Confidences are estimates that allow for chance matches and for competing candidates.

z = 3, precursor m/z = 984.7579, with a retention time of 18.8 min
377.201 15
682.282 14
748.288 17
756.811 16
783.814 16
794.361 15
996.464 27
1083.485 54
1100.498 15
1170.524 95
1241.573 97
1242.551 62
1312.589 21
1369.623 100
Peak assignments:
m/z 377.201: y3
m/z 794.361: y7
m/z 996.464: y9
m/z 1083.485: y10
m/z 1170.524: y11
m/z 1241.573: y12
m/z 1312.589: y13
m/z 1369.623: y14
m/z 682.282: b6
m/z 756.811: b14^2+
m/z 748.288: b14-17^2+
m/z 783.814: b15-17^2+
Assignment: HSQSNQSSQNQDNGAGAASSTTC(cam)SGLETK
Conf.: 0.90
Elemental formula: C112H182N40O52S
Theoretical neutral mass: 2951.2547 Da
Precursor mass error: -1.0 ppm
Intensity explained: 86%
Bonds covered: 10 of 28
Order taken from the database: H1-Q6, S7-G14, C23-L26, E27-K29

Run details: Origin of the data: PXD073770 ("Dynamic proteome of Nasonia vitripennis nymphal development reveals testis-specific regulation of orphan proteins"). The sample originates from Nasonia vitripennis. Digestion of the proteins employed trypsin. Mass spectrometer used: Q Exactive HF.